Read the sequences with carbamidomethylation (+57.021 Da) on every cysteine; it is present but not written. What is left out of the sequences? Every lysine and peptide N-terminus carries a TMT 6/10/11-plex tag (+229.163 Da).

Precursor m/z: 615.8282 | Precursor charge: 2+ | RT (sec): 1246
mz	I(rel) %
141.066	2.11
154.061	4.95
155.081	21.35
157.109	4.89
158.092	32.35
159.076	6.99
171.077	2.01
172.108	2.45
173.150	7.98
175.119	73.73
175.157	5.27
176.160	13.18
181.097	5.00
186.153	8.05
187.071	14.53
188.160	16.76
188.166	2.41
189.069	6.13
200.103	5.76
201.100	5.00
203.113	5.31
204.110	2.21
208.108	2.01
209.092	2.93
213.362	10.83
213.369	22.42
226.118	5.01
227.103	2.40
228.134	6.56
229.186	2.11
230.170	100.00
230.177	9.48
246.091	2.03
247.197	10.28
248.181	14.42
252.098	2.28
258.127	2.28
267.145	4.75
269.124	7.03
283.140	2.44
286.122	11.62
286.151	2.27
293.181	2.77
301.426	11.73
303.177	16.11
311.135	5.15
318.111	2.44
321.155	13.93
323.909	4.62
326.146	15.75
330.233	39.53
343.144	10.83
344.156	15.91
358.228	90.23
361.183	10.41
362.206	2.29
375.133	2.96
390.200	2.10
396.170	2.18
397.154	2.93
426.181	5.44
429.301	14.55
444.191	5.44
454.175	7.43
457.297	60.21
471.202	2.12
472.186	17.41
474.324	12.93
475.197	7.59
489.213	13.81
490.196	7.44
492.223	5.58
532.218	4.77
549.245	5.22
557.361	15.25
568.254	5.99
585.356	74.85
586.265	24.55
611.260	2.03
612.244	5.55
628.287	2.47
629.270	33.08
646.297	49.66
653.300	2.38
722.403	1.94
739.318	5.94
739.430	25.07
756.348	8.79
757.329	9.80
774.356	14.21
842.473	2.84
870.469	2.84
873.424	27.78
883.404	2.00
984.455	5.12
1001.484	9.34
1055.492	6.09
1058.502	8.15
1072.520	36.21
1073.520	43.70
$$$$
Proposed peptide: QVQPGMGER, probability 0.99
PTMs: only the fixed ones | Monoisotopic mass: 1229.6389 Da | Error: +2.4 ppm | Explained intensity: 64% | Bond coverage: 7 of 8 | Protein match: RasGEF domain family, member 1A (Rasgef1a, A0A0N4SVR5) | Protein positions: 27-35 | Organism: Mus musculus
Assigned peaks: 230.170 tag ion | 358.228 b1 | 585.356 b3 | 175.119 y1 | 457.297 b2 | 646.297 y6 | 330.233 a1 | 629.270 y6-17 | 158.092 y1-17 | 873.424 y8 | 739.430 b5 | 155.081 int(PG) | 472.186 int(PGMGE) | 344.156 y3-17 | 557.361 a3 | 429.301 a2 | 187.071 int(GE) | 774.356 y7 | 286.122 int(PGM) | 343.144 int(PGMG) | 361.183 y3 | 757.329 y7-17 | 756.348 y7-18 | 475.197 y4-17 | 159.076 int(GE-28) | 228.134 int(VQ) | 189.069 int(GM) | 492.223 y4 | 549.245 y5 | 226.118 int(QP) | 157.109 y1-18 | 532.218 y5-17 | 375.133 int(GMGE) | 870.469 b6 | 842.473 a6 | 628.287 y6-18 | 318.111 int(MGE) | 283.140 int(QPG) | 286.151 y2-18 | 246.091 int(GMG) | 722.403 b5-17

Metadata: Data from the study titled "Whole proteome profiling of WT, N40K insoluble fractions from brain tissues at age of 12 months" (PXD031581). Sample from Mus musculus. Conditions of this sample: run type: fraction series; material: hippocampus; time: 12 months of age; extract: RIPA-insoluble fraction (8 M urea, 2% SDS); tmt mix: wild type and N40K transgenic; fraction: 28. Digest: trypsin. The instrument was Q Exactive HF, and the fragmentation method was HCD.